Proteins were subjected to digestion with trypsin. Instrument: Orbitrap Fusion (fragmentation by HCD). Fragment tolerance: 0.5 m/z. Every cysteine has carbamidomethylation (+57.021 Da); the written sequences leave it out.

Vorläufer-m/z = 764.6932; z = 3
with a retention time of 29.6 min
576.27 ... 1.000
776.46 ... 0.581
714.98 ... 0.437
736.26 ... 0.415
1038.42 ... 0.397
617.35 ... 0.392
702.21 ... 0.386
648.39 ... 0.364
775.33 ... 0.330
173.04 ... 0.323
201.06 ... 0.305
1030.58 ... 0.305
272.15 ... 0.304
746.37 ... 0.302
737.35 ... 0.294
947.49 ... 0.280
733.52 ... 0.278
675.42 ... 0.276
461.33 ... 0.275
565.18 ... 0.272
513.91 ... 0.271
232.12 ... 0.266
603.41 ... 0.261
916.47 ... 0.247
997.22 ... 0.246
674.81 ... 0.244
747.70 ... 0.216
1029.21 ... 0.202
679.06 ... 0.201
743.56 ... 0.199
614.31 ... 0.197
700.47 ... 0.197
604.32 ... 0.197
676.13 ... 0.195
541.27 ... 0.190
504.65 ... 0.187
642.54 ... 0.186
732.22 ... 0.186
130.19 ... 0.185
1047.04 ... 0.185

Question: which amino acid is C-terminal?
R, arginine.

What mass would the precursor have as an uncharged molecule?
In daltons, 2291.058, from (m/z − 1.00728) × 3.

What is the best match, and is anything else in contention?
AEVFREPSNNSNGNTVDTQGR
Confidence: firm, 99%
Alternative assignments: -

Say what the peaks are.
y(2) 232.12; y(4) 461.33; y(5) 576.27; y(6) 675.42; y(7) 776.46; y(9) 947.49; y(18) 2+ 997.22; b(2) 201.06; b(5) 603.41; b(9) 1030.58; b(13) 2+ 702.21; a(2) 173.04; a(3) 272.15; y(14) 2+ or b(6) 732.22; b(8) or b(17) 2+ 916.47